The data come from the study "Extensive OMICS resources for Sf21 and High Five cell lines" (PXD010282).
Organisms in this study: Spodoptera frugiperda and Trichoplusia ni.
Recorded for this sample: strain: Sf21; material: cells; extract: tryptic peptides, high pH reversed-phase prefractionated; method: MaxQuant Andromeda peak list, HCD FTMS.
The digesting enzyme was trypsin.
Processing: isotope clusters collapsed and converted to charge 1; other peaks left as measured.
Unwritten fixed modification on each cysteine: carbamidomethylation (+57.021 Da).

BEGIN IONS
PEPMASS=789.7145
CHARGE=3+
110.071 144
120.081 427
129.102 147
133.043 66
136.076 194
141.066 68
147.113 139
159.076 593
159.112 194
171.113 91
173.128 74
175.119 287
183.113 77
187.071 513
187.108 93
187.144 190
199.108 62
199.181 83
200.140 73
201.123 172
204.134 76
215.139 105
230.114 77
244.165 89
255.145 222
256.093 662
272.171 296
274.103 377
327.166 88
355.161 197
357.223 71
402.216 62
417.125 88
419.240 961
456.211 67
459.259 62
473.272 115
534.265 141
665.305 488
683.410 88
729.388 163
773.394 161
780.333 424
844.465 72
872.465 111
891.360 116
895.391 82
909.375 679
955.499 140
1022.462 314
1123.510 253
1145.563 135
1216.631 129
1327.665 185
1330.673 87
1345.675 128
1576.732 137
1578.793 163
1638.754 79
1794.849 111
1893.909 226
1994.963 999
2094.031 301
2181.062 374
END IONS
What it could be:
* DASVTVRPTW[Dioxidation]VTIEDMDFPR (prob. 0.85)
PTMs: dioxidation on W10
Elemental formula: C103H159N27O35S
Calculated mass: 2366.1213 Da
Share of listed intensity explained: 80%
Bond coverage: 16 of 19
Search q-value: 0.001
Labelled peaks:
ion	m/z
y1 +R	175.119
y2 +P	272.171
y3 +F	419.240
y4 +D	534.265
y5 +M	665.305
y6 +D	780.333
y7 +E	909.375
y8 +I	1022.462
y9 +T	1123.510
y13	1638.754
y14 +R	1794.849
y15 +V	1893.909
y16 +T	1994.963
y17 +V	2094.031
y18 +S	2181.062
b2 +DA	187.071
b3 +S	274.103
b7	729.388
b10 +PTW[Dioxidation]	1145.563
b12 +VT	1345.675
y2-17	255.145
y3-17	402.216
y7-18	891.360
b3-18	256.093
b4-18	355.161
b5-18	456.211
b12-18	1327.665
a2	159.076
SV-28 internal	159.112
PT-28 internal	171.113
VT-28 internal	173.128
VT-18 internal	183.113
SV internal	187.108
TI-28 internal	187.144
PT internal	199.108
VT internal	201.123
TI internal	215.139
TVR internal	357.223
immonium F	120.081